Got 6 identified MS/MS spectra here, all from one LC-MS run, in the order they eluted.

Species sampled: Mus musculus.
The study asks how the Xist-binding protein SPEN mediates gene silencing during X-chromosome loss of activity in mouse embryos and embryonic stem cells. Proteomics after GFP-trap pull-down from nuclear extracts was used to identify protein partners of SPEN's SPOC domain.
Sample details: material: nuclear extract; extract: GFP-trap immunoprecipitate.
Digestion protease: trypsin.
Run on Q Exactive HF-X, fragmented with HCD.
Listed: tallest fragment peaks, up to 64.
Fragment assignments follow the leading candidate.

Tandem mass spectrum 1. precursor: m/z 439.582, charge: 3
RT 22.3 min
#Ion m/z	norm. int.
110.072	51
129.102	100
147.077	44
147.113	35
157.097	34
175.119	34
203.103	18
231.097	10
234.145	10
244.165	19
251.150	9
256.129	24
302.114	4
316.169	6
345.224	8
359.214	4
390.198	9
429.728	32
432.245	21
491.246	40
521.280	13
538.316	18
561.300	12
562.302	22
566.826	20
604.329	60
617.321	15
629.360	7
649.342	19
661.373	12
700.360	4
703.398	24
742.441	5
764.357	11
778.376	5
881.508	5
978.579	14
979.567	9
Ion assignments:
Imm-H 110.072
y1-H2O+ 129.102
y1+ 147.113
a2+ 157.097
y2+ 234.145
y10+++ 359.214
y4+ 432.245
y10++ 538.316
y11++ 566.826
y9+ 978.579
Hits:
  SPGPPALKHPTSK 99%

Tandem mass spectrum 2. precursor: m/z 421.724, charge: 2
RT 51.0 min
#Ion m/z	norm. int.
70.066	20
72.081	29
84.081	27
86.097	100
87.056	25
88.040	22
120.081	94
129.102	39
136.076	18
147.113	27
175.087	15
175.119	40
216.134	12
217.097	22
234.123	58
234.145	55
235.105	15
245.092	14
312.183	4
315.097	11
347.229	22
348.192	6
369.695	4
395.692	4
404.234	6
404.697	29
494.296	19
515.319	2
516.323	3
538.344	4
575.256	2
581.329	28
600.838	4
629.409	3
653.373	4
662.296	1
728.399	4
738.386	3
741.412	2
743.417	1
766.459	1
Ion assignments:
Imm-K-NH3 84.081
Imm-L/I 86.097
a1+ 87.056
Imm-F 120.081
y1-H2O+ 129.102
y1+ 147.113
y2-H2O+ 216.134
a2+ 234.123
y2+ 234.145
b2-NH3+ 245.092
y3+ 347.229
SFL internal 348.192
y4+ 494.296
y5+ 581.329
y6+ 728.399
Hits:
  NFSFLSK 99%

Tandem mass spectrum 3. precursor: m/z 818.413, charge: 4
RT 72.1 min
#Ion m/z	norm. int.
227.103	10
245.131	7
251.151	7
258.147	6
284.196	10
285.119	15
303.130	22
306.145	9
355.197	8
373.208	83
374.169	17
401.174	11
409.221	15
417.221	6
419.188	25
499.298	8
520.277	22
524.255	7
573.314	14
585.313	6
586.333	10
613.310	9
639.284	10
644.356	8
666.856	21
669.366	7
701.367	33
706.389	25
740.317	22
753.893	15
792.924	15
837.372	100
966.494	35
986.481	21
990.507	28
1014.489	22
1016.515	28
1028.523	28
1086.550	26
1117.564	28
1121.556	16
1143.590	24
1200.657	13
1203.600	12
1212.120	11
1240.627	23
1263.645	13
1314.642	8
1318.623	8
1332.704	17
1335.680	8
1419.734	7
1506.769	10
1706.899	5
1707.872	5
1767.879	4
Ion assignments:
y2-H2O+ 258.147
b3-H2O+ 285.119
b3+ 303.130
GFT internal 306.145
y3-H2O+ 355.197
y3+ 373.208
b4+ 374.169
TLGH internal 409.221
y4+ 520.277
y11++ 666.856
y12-H2O++ 701.367
y13++ 753.893
y26+++ 966.494
b10+ 986.481
b22++ 1143.590
b13+ 1318.623
y11+ 1332.704
y12+ 1419.734
y13+ 1506.769
y15+ 1706.899
Hits:
  STNAGFTLGHGFQFVSLSSPLHNHTLFPEK 90%

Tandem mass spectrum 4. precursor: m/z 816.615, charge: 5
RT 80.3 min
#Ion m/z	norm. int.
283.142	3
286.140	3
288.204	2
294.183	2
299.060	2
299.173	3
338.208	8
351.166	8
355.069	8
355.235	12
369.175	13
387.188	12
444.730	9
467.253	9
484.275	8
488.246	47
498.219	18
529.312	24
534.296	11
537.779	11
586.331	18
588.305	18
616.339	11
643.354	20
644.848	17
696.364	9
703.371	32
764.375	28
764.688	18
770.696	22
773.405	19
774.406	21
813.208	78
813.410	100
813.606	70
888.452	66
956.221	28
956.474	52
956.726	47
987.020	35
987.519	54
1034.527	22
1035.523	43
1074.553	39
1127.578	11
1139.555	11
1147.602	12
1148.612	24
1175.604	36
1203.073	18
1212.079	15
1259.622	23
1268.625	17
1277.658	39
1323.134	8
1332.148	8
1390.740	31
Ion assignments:
LLQ internal 355.235
b3-H2O+ 369.175
b3+ 387.188
y8++ 444.730
y4+ 488.246
b4-H2O+ 498.219
y10++ 537.779
y11++ 588.305
y5+ 616.339
y12++ 644.848
y6+ 703.371
y7+ 774.406
parent-NH3^5 813.208
parent-NH3^5 iso1 813.410
parent-NH3^5 iso2 813.606
y8+ 888.452
y18++ 987.020
y9+ 987.519
y10+ 1074.553
y11+ 1175.604
b21-NH3++ 1203.073
b22-NH3++ 1259.622
b23-H2O++ 1323.134
b23++ 1332.148
Hits:
  EKEEPVVRETNEAIECHLSDLLQQLTSVNASKPSER 90%

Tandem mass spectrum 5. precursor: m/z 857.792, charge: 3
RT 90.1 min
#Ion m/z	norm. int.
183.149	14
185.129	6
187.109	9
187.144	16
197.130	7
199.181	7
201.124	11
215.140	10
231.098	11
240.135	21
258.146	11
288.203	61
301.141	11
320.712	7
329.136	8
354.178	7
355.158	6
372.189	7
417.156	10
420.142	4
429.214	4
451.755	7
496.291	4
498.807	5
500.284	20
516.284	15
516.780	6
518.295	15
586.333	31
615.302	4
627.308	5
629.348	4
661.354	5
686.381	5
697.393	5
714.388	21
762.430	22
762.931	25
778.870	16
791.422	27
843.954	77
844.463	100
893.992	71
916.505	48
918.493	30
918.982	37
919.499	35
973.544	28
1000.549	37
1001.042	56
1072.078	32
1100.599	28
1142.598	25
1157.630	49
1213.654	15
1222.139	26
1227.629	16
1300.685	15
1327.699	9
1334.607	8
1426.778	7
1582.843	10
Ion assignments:
b2-H2O+ 240.135
b2+ 258.146
y2+ 288.203
b3-H2O+ 354.178
b3-NH3+ 355.158
b3+ 372.189
b4+ 429.214
y7++ 451.755
y4-H2O+ 500.284
y8++ 516.284
y4+ 518.295
y5-H2O+ 615.302
b6+ 627.308
y16++ 916.505
y19++ 1072.078
y20++ 1100.599
b21++ 1142.598
y21++ 1157.630
y22++ 1222.139
y12-NH3+ 1426.778
Hits:
  KENGPTLSTISALLDELRDTELR 90%

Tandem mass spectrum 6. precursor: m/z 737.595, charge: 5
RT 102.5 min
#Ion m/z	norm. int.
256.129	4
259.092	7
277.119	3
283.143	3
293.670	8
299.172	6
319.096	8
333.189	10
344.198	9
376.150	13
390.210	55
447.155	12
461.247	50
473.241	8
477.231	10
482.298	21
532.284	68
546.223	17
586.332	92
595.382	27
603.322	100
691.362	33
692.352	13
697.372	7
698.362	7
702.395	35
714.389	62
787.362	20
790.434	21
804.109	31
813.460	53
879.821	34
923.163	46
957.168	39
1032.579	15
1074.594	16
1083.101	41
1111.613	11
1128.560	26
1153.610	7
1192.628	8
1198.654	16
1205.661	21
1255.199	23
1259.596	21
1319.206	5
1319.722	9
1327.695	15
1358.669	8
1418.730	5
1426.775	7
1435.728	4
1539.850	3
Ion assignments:
y3+ 333.189
PFV internal 344.198
y4+ 390.210
y5+ 461.247
PFVE internal 473.241
y6+ 532.284
y7+ 603.322
y8+ 702.395
b23+++ 879.821
b25+++ 957.168
b18++ 1032.579
b19-NH3++ 1074.594
b19++ 1083.101
b23++ 1319.206
Hits:
  VSAIDFRDIMVTIRPHVLTPFVEECLVAAAGGTR 90%